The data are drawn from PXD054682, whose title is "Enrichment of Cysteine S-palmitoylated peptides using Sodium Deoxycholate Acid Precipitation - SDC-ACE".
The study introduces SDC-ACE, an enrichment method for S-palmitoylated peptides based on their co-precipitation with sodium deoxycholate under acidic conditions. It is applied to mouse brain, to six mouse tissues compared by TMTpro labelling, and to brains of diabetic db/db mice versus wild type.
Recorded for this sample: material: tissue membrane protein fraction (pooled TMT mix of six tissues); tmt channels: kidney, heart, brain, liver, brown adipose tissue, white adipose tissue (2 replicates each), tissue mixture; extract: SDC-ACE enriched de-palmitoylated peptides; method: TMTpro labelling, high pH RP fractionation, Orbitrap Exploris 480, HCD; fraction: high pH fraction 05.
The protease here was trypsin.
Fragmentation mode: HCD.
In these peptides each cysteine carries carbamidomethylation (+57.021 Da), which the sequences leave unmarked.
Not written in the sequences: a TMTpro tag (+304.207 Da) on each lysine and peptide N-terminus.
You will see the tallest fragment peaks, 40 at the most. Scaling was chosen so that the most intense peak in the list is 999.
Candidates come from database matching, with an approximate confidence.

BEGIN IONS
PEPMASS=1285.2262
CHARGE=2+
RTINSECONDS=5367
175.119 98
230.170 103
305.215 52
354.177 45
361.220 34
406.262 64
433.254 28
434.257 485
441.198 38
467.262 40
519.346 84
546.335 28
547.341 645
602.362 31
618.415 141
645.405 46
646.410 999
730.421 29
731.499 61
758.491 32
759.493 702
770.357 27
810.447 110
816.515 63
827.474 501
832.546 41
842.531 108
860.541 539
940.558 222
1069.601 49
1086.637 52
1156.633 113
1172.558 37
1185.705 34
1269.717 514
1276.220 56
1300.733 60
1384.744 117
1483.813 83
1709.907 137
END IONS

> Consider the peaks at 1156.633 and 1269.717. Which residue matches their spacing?
The gap amounts to 113.084; the matching residue is leucine or isoleucine (L/I) at residue mass 113.084.

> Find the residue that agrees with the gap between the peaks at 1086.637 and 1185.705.
The spacing comes out at 99.068. That corresponds to valine (V), residue mass 99.068.

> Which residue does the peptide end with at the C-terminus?
Residue: arginine (R).

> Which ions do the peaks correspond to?
| m/z | ion |
|---|---|
| 175.119 | y(1)+ |
| 361.220 | y(3)+ |
| 602.362 | y(5)+ |
| 730.421 | y(7)+ |
| 827.474 | y(8)+ |
| 940.558 | y(9)+ |
| 1069.601 | y(10)+ |
| 1156.633 | y(11)+ |
| 1269.717 | y(12)+ |
| 1384.744 | y(13)+ |
| 1483.813 | y(14)+ |
| 1709.907 | y(16)+ |
| 434.257 | b(1)+ |
| 547.341 | b(2)+ |
| 646.410 | b(3)+ |
| 759.493 | b(4)+ |
| 860.541 | b(5)+ |
| 1086.637 | b(7)+ |
| 1185.705 | b(8)+ |
| 1300.733 | b(9)+ |
| 810.447 | y(8)-NH3+ |
| 842.531 | b(5)-H2O+ |
| 406.262 | a(1)+ |
| 519.346 | a(2)+ |
| 618.415 | a(3)+ |
| 731.499 | a(4)+ |
| 832.546 | a(5)+ |
| 1276.220 | precursor-H2O++ |
| 354.177 | int(PGAQ) |
| 441.198 | int(PEVD) |
| 467.262 | int(PGAQI) |
| 305.215 | tag ion |

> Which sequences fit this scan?
ELVITPEVDLSEIPGAQISVR
Est. probability: 0.99

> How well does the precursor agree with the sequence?
The error is +1.7 ppm relative to the theoretical m/z of 1285.2240.

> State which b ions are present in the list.
b1, b2, b3, b4, b5, b7, b8 and b9.

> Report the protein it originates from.
Titin (Ttn, A2ASS6, Mus musculus), residues 29345 to 29365.

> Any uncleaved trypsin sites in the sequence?
It has none.